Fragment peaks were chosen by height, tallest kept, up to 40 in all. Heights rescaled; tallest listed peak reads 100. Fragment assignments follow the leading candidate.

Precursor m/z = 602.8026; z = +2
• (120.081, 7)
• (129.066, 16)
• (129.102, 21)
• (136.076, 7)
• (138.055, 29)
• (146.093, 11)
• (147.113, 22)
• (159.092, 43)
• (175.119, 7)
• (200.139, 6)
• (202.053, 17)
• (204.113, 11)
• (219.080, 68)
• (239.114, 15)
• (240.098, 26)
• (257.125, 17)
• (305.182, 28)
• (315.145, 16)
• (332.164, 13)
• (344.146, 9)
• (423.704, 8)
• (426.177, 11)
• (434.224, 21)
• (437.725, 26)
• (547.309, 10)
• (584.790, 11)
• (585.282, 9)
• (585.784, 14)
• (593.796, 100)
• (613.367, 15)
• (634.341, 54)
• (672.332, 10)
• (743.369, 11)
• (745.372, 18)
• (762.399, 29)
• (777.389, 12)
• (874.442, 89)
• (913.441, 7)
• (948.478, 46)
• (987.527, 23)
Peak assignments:
129.102  y1-H2O
147.113  y1
159.092  W immonium
239.114  b2-H2O
240.098  b2-NH3
257.125  b2
305.182  y3
315.145  internal QW
426.177  b3-NH3
434.224  y4
547.309  y5
593.796  p-H2O^2
634.341  y6
745.372  y7-NH3
762.399  y7
948.478  y8
Interpretation: QQWQSIEGTK
Assignment confidence: very strong
Modified residues: none; Molecular formula: C52H81N15O18; Share of listed intensity explained: 52%; Bonds covered: 7 of 9; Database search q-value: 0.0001; Protein match: Paired immunoglobulin-like type 2 receptor alpha (PILRA, Q9UKJ1); Protein's organism: Homo sapiens; Observed mass: 1203.591 Da; Residues whose order the peaks leave open: G8-T9

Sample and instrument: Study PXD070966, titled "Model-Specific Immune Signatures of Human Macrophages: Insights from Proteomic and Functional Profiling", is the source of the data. Sampled organism(s): Homo sapiens. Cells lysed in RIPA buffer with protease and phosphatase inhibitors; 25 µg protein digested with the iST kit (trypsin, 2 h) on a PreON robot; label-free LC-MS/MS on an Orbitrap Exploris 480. Sample details: material: PBMC-derived macrophages; treatment: untreated; time: 48 h; medium: RPMI-1640 with 5% human serum and M-CSF. The protease here was trypsin. Which instrument and fragmentation? Orbitrap Exploris 480 and HCD.